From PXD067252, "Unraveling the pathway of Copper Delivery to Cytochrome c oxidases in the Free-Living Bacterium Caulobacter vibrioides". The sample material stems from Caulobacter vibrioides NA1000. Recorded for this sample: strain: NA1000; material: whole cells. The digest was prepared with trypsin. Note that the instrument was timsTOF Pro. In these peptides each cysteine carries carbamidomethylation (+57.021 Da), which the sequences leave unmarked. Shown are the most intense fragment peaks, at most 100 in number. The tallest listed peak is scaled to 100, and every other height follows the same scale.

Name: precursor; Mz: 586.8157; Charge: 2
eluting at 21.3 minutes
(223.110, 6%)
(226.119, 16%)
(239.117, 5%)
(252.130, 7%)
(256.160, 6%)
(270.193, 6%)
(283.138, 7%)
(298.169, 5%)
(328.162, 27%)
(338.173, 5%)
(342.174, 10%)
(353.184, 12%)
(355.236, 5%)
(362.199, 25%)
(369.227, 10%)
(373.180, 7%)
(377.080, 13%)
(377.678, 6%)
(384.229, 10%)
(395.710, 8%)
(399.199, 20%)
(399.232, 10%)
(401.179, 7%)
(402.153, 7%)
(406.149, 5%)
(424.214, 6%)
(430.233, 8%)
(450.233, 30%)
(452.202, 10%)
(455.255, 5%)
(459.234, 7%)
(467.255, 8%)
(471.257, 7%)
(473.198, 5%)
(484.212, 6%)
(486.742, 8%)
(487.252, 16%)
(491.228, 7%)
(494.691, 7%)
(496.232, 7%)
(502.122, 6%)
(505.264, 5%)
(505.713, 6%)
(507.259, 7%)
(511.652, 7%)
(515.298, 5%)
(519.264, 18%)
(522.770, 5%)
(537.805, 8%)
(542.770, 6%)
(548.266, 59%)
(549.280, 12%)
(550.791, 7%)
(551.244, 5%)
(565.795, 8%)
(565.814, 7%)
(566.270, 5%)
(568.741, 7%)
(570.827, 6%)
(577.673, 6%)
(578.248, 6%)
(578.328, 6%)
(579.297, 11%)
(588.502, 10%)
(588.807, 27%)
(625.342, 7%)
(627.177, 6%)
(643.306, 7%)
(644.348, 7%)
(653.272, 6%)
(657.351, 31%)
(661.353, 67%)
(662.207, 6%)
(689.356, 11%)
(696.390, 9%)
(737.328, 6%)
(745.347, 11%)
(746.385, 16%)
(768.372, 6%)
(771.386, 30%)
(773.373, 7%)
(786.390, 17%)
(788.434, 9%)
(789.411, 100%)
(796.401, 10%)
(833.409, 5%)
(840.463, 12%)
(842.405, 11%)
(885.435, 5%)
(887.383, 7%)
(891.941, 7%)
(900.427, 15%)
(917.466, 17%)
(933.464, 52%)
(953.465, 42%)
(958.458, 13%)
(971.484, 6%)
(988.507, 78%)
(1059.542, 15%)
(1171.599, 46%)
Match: LAAQQIADGSAK
Conf.: 0.99
PTMs: none | Molecular formula: C49H85N15O18 | Intensity explained: 38% | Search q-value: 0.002 | Protein's organism: Caulobacter vibrioides | Termini: one end was not made by the enzyme | Stretches of unproven order: A7-D8, G9-K12
What each peak is: int(AQQ) 328.162, y_4 362.199, b_4 384.229, int(AAQQ) 399.199, y_9-H2O²⁺ 450.233, y_9²⁺ 459.234, y_6 548.266, y_7 661.353, y_8-H2O 771.386, y_8 789.411, y_9-NH3 900.427, y_9 917.466, y_10-NH3 971.484, y_10 988.507, y_11 1059.542